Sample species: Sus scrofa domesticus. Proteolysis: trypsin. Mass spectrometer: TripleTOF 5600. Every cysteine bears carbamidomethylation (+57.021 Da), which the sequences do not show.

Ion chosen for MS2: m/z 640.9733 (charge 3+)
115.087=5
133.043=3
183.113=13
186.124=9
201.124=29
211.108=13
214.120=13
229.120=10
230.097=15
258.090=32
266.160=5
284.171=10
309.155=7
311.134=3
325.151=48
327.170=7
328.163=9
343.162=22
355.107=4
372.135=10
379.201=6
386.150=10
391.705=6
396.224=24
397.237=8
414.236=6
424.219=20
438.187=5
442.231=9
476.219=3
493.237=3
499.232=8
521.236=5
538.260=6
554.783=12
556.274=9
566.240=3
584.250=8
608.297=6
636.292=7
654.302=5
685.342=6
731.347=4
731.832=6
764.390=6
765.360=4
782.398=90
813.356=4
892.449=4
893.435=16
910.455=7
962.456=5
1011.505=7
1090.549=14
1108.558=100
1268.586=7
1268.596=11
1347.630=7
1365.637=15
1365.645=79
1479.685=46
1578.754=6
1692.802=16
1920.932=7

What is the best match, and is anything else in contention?
EVNVNPCPTQPCQLHK, 99%

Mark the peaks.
{"1108.558": "y9+", "782.398": "y6+", "325.151": "b3-H2O+", "1479.685": "y12+", "258.090": "internal PC", "201.124": "a2+", "343.162": "b3+", "424.219": "b4-H2O+", "1692.802": "y14+", "893.435": "y7-NH3+", "1365.637": "y11+", "230.097": "internal PC-CO", "1090.549": "y9-H2O+", "211.108": "b2-H2O+", "214.120": "internal VN", "554.783": "y9++", "372.135": "internal NPC", "386.150": "internal QPC", "229.120": "b2+", "284.171": "y2+", "556.274": "b5+", "186.124": "internal VN-CO", "442.231": "b4+", "328.163": "internal NVN", "584.250": "internal PCPTQ", "499.232": "internal PCQL", "1347.630": "y11-H2O+", "1011.505": "y8+", "636.292": "internal PCQLH", "910.455": "y7+", "1268.586": "y10+", "685.342": "y5+", "731.832": "y12-NH3++", "1578.754": "y13+", "538.260": "b5-H2O+", "391.705": "y6++", "414.236": "a4+", "266.160": "y2-H2O+", "731.347": "y12-H2O++", "813.356": "b7+", "133.043": "C(cam) immonium"}

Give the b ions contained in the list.
b2, b3, b4, b5 and b7.